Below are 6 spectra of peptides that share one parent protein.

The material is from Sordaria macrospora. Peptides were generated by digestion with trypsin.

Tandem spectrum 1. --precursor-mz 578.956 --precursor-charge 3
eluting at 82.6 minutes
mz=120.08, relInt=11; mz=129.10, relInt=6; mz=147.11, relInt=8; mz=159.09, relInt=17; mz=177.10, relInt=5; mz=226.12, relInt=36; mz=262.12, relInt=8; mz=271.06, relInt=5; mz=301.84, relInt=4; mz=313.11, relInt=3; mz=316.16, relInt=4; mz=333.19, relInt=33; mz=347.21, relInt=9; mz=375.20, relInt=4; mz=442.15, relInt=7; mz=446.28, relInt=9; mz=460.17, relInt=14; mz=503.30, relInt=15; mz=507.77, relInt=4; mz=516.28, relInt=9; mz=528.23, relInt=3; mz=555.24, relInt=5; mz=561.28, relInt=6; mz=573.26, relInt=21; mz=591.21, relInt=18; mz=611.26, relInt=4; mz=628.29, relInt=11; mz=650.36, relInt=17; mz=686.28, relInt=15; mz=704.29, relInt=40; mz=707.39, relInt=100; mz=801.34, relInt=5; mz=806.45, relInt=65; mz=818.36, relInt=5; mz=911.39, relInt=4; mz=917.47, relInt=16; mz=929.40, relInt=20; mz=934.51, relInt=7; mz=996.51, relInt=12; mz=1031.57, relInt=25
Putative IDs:
1) LN[Deamidated]SGAEMPQVGFGLWK: 95%
What each peak is: 120.08: immonium F, 129.10: y1-H2O, 147.11: y1, 159.09: immonium W, 226.12: int PQ, 262.12: int GFG, 316.16: y2-NH3, 333.19: y2, 375.20: int GFGL, 446.28: y3, 503.30: y4, 507.77: y9-NH3++, 516.28: y9++, 555.24: b6-H2O, 573.26: b6, 650.36: y5, 686.28: b7-H2O, 704.29: b7, 707.39: y6, 801.34: b8, 806.45: y7, 911.39: b9-H2O, 917.47: y8-NH3, 929.40: b9, 934.51: y8, 1031.57: y9

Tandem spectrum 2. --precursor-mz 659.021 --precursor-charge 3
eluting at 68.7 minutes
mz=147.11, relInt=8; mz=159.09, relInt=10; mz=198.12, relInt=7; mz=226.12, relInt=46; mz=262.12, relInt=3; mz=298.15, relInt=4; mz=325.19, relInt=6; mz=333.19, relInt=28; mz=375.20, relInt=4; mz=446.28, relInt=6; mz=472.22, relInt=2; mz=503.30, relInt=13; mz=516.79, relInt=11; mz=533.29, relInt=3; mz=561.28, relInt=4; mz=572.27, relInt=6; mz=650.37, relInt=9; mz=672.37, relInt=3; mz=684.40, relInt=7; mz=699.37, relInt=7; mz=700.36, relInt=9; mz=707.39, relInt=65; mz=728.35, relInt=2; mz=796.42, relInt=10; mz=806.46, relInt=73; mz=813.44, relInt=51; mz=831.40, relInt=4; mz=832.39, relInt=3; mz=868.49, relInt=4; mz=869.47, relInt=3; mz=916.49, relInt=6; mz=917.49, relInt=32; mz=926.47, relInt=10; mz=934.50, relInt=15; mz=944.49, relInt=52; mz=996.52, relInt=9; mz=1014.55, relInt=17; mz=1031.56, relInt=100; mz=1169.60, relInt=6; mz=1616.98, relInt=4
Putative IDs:
1) IKLNSGAEMPQVGFGLWK: 99%
What each peak is: 147.11: y1, 159.09: immonium W, 198.12: int PQ-CO, 226.12: int PQ, 262.12: int GFG, 325.19: int PQV, 333.19: y2, 375.20: int GFGL, 446.28: y3, 503.30: y4, 650.37: y5, 684.40: b7, 707.39: y6, 796.42: b8-NH3, 806.46: y7, 813.44: b8, 916.49: a9, 917.49: y8-NH3, 944.49: b9, 1031.56: y9, 1169.60: b11

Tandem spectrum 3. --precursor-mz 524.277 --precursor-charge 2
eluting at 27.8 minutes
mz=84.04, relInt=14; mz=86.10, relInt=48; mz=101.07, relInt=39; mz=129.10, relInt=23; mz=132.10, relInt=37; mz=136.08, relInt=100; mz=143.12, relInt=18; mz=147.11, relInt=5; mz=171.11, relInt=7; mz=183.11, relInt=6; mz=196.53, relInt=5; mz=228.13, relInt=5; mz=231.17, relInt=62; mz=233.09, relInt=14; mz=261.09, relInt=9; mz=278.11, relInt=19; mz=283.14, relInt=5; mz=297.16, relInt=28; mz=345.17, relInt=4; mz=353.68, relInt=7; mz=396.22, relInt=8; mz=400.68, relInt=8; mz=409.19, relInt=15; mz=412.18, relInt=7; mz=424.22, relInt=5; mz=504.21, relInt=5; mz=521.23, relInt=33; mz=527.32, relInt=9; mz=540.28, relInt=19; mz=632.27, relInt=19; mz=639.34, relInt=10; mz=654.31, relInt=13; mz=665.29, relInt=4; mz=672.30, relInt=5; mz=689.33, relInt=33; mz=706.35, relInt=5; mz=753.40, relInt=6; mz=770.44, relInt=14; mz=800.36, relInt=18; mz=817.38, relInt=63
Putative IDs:
1) YNKDPAQVL: 98%
What each peak is: 84.04: immonium Q-NH3, 86.10: immonium L/I, 101.07: immonium Q, 132.10: y1, 136.08: immonium Y, 228.13: int QV, 231.17: y2, 261.09: b2-NH3, 278.11: b2, 297.16: int PAQ, 345.17: b6++, 396.22: int PAQV, 400.68: b7-NH3++, 409.19: b7++, 504.21: b4-NH3, 521.23: b4, 527.32: y5, 672.30: b6-NH3, 689.33: b6, 770.44: y7, 800.36: b7-NH3, 817.38: b7

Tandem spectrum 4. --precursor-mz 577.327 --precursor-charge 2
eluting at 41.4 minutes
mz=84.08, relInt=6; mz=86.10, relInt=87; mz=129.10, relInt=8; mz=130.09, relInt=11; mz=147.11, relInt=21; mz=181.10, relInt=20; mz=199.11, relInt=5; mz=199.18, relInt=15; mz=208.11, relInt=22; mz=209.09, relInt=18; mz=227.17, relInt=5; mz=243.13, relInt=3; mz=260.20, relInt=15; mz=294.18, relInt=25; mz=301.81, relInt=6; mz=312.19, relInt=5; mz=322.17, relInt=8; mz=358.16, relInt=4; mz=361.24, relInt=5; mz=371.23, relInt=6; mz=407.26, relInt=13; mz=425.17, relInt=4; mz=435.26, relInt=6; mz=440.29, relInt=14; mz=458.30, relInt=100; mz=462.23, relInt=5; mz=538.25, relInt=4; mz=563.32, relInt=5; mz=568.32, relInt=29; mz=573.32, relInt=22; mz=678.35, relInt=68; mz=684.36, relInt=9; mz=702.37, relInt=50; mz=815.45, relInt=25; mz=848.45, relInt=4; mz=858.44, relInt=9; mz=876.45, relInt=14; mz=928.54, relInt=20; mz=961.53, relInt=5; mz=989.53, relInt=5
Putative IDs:
1) QPLLEDPTIK: 99%
What each peak is: 84.08: immonium K-NH3, 86.10: immonium L/I, 129.10: y1-H2O, 130.09: y1-NH3, 147.11: y1, 181.10: int PT-H2O, 199.11: int PT, 199.18: int LL-CO, 208.11: b2-H2O, 209.09: b2-NH3, 227.17: int LL, 243.13: int LE, 260.20: y2, 294.18: int PTI-H2O, 312.19: int PTI, 322.17: b3-NH3, 358.16: int LED, 361.24: y3, 435.26: b4-NH3, 440.29: y4-H2O, 458.30: y4, 563.32: b5-H2O, 568.32: p-H2O++, 573.32: y5, 678.35: b6-H2O, 684.36: y6-H2O, 702.37: y6, 815.45: y7, 876.45: b8-H2O, 928.54: y8, 989.53: b9-H2O

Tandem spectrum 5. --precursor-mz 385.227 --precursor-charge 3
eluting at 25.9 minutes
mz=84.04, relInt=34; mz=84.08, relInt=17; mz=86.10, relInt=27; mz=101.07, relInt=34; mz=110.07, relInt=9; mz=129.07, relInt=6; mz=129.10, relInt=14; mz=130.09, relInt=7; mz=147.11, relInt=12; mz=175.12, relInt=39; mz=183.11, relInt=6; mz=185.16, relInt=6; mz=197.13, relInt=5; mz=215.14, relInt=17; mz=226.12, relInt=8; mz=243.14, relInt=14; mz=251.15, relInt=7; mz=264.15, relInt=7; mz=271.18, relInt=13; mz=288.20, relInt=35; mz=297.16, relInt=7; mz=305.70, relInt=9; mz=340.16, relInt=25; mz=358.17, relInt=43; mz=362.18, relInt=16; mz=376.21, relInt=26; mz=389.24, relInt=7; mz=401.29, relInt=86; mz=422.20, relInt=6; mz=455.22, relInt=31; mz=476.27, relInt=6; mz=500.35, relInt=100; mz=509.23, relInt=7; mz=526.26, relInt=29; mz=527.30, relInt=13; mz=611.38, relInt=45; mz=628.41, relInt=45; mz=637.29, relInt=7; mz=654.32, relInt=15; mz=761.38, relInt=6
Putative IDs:
1) NKDPAQVLLR: 99%
What each peak is: 84.04: immonium Q-NH3, 84.08: immonium K-NH3, 86.10: immonium L/I, 101.07: immonium Q, 175.12: y1, 226.12: b2-NH3, 243.14: b2, 271.18: y2-NH3, 288.20: y2, 297.16: int PAQ, 340.16: b3-H2O, 358.17: b3, 401.29: y3, 455.22: b4, 500.35: y4, 509.23: b5-NH3, 526.26: b5, 611.38: y5-NH3, 628.41: y5, 637.29: b6-NH3, 654.32: b6

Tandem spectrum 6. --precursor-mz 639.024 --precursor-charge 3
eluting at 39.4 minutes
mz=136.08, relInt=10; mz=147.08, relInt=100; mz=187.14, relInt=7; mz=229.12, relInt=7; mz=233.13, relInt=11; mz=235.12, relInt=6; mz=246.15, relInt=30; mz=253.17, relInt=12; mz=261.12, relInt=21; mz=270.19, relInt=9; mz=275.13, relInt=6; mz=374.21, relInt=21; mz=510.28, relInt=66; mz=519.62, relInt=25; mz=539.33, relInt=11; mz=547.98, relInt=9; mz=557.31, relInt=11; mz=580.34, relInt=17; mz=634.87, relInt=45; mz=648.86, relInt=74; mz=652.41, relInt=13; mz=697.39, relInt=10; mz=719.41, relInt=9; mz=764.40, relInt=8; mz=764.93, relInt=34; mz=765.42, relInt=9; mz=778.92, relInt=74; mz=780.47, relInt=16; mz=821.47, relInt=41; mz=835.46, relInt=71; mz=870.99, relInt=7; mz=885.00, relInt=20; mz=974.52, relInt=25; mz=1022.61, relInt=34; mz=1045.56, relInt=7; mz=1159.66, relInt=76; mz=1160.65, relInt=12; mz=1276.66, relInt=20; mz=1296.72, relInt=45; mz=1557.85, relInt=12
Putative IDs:
1) IRPATLQIEHHPYLVQ: 99%
What each peak is: 136.08: immonium Y, 147.08: y1, 229.12: y2-NH3, 233.13: int PY-CO, 235.12: int HP, 246.15: y2, 253.17: b2-NH3, 261.12: int PY, 270.19: b2, 275.13: int HH, 374.21: int PYL, 539.33: b5, 580.34: b10++, 648.86: b11++, 652.41: b6, 697.39: b12++, 778.92: b13++, 780.47: b7, 835.46: b14++, 885.00: b15++, 1022.61: b9, 1159.66: b10, 1296.72: b11

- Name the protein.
  NADP-dependent oxidoreductase domain-containing protein (SMACR_04649, A0A8S8ZGR5).

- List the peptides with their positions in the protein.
  IKLNSGAEMPQVGFGLWK (116-133), LNSGAEMPQVGFGLWK (118-133), IRPATLQIEHHPYLVQ (293-308), QPLLEDPTIK (345-354), YNKDPAQVL (360-368), NKDPAQVLLR (361-370).

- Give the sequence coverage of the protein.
  55 of 433 amino acid residues (13%).